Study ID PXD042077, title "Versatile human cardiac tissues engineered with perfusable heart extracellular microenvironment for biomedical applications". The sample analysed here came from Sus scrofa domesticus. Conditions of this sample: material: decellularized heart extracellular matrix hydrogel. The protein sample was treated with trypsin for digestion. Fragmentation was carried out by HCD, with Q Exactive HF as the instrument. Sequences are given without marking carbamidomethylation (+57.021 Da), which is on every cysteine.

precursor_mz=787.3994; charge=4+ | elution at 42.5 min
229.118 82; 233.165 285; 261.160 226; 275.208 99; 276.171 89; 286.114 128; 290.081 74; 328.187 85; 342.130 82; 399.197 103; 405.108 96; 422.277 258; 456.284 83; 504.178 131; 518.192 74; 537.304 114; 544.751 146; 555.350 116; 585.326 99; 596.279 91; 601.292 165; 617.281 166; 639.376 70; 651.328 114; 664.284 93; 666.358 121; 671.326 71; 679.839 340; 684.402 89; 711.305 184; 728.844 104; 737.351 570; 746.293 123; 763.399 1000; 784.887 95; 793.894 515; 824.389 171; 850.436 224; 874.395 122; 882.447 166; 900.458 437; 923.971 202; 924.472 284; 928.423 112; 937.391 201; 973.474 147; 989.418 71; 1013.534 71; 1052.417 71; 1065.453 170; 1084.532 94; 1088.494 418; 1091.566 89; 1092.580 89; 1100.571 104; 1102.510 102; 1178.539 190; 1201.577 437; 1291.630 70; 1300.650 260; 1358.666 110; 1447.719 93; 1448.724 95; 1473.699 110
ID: VDCEIEKVDLVFLLDGSNSIHPEDFKK
Probability correct: 99%
Alternative assignments: -
PTMs: only the fixed ones | Calculated mass: 3145.5642 Da | Mass error: +1.4 ppm | Backbone bonds with an ion: 18 of 26 | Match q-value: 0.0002 | Precursor neutral mass: 3145.568 Da | Residues the ladder does not order: V1-E4, I5-K7, S17-N18, P22-E23
Peak annotations: y2 = 275.208; y3 = 422.277; y4 = 537.304; y6 = 763.399; y7 = 900.458; y8 = 1013.534; y9 = 1100.571; y11^2 = 651.328; y12 = 1358.666; y12^2 = 679.839; y13 = 1473.699; y13^2 = 737.351; y14^2 = 793.894; y15^2 = 850.436; y16^2 = 923.971; b4 = 504.178; b7 = 874.395; b8 = 973.474; b9 = 1088.494; b9^2 = 544.751; b10 = 1201.577; b10^2 = 601.292; b11 = 1300.650; b12 = 1447.719; y7-18 = 882.447; y12-17^2 = 671.326; y13-17^2 = 728.844; y14-18^2 = 784.887; internal DL = 229.118; internal FL-28 = 233.165; internal FL = 261.160; internal FK = 276.171; internal CE = 290.081; internal VDL = 328.187; internal PED = 342.130; internal DCE = 405.108; internal KVDL = 456.284; internal DCEI = 518.192; y16^2 isotope = 924.472; b12 isotope = 1448.724